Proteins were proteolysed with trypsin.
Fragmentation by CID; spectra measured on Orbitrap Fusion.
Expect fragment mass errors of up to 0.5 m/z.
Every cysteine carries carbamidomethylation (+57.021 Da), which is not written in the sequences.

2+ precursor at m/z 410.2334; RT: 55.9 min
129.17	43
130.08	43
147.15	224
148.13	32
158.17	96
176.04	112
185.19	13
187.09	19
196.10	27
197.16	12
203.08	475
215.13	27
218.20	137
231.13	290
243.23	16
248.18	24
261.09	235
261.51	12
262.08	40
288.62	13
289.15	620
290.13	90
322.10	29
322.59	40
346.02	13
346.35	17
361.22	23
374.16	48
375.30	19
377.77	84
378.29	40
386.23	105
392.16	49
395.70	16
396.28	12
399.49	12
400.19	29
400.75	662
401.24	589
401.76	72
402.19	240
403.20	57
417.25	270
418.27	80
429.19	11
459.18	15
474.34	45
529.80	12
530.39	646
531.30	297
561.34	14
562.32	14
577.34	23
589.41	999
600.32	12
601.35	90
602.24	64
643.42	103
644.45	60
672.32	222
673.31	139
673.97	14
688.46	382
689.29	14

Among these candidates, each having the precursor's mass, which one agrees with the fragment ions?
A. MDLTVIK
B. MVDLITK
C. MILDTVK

B, peptide MVDLITK.

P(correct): 99%
Annotation:
- y1-H2O, 129.17
- y1, 147.15
- a2, 203.08
- b2, 231.13
- y2, 248.18
- y3, 361.22
- parent-H2O++, 400.75
- y4, 474.34
- y5, 589.41
- y6, 688.46
- y6 iso1, 689.29